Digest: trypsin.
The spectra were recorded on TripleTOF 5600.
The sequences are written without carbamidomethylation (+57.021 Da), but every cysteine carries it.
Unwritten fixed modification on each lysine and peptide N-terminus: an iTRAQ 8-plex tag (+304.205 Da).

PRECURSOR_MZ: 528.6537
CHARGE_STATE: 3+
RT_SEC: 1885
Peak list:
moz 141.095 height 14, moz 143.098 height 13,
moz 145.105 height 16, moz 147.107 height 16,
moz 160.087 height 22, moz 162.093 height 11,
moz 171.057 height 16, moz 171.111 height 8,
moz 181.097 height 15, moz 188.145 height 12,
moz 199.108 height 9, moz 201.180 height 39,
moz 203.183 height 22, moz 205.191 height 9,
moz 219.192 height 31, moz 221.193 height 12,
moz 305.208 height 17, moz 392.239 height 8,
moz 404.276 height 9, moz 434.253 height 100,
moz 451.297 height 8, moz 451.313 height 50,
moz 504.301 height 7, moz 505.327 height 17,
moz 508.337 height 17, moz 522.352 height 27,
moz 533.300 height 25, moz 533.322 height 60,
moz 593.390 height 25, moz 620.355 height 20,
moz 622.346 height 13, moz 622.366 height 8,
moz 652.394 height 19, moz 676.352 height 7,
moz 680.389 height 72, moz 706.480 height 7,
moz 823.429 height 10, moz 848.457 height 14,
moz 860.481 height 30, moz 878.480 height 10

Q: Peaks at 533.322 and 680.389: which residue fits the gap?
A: Difference 147.067, in line with phenylalanine (F) (residue mass 147.068).

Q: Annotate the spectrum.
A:
| m/z | ion |
|---|---|
| 171.111 | int(PT-CO) |
| 181.097 | int(PT-H2O) |
| 199.108 | int(PT) |
| 434.253 | b1 |
| 451.313 | y1 |
| 505.327 | a2 |
| 522.352 | y2 |
| 533.322 | b2 |
| 593.390 | y3 |
| 652.394 | a3 |
| 680.389 | b3 |
| 706.480 | y4 |
| 860.481 | b5-H2O |
| 878.480 | b5 |

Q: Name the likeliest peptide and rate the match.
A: EVFPTLAAK (prob. 0.99)

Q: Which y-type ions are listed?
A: y1, y2, y3 and y4.

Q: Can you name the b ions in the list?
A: b1, b2, b3 and b5.

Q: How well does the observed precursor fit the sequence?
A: The deviation from the calculated m/z of 528.6587 is -9.5 ppm.

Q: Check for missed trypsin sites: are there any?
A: The peptide contains none.